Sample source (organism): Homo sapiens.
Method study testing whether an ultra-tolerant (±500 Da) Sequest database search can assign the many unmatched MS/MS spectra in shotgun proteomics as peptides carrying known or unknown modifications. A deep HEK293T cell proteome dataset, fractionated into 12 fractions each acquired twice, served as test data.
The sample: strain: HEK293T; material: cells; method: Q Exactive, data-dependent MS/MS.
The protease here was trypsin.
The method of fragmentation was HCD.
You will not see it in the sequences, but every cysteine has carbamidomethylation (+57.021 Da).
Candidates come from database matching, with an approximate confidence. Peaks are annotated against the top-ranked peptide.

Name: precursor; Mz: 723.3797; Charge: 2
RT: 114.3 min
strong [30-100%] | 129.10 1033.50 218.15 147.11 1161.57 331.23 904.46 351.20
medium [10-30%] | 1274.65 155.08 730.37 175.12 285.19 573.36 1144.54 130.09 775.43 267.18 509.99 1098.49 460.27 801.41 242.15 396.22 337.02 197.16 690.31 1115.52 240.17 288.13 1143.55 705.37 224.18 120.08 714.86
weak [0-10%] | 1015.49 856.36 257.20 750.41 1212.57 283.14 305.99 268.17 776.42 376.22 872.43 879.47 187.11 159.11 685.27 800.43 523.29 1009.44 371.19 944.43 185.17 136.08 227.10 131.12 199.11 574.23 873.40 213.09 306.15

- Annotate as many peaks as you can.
  147.11 is y1 +K; 218.15 is y2 +A; 331.23 is y3 +L; 460.27 is y4 +E; 573.36 is y5 +L; 775.43 is y7 +SD; 904.46 is y8 +E; 1033.50 is y9 +E; 1161.57 is y10 +Q; 1274.65 is y11 +L; 285.19 is b2 +[Carbamyl]-KL; 873.40 is b7; 1115.52 is b9 +LE; 129.10 is y1-18; 130.09 is y1-17; 1015.49 is y9-18; 1143.55 is y10-18; 1144.54 is y10-17; 267.18 is b2-18; 268.17 is b2-17; 396.22 is b3-17; 856.36 is b7-17; 1098.49 is b9-17; 257.20 is a2; 714.86 is parent-17^2+; 242.15 is internal-LQ; 371.19 is internal-LQE

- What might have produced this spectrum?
  [Carbamyl]-KLQEESDLELAK
Confidence: 0.99